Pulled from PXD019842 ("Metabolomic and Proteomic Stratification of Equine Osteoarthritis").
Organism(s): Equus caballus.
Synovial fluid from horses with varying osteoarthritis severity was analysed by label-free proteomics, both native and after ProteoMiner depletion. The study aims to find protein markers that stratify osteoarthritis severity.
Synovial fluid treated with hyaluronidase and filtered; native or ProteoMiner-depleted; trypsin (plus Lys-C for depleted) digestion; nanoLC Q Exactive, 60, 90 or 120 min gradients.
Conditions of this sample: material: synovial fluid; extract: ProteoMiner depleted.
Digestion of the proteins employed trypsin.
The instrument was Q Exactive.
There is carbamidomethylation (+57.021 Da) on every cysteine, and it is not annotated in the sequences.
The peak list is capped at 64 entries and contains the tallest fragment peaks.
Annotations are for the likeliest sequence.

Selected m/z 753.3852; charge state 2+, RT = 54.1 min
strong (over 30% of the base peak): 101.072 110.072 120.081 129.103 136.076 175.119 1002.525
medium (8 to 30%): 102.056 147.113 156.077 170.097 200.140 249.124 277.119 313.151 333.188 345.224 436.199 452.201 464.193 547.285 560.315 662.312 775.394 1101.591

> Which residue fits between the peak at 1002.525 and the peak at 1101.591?
They sit 99.066 apart, and that matches valine (V) (residue mass 99.068).

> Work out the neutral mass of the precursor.
Using (m/z − 1.00728) × 2, the mass is 1504.756 Da.

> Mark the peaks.
175.119 y1+ | 345.224 y3+ | 547.285 y5+ | 662.312 y6+ | 775.394 y7+ | 1002.525 y9+ | 1101.591 y10+ | 277.119 b2+ | 249.124 a2+ | 101.072 Imm-Q | 102.056 Imm-E | 120.081 Imm-F

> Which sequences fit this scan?
FEQVNLLDSDAVR (0.99)

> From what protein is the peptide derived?
Methionine adenosyltransferase 2 subunit beta (MAT2B, A0A3Q2GW29), residues 87 to 99.

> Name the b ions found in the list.
b2.

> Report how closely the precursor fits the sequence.
The deviation from the calculated m/z of 753.3834 is +2.4 ppm.

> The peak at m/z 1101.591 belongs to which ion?
Ion y10+ is the peak at m/z 1101.591: the last 10 residues (VNLLDSDAVR), charge 1+.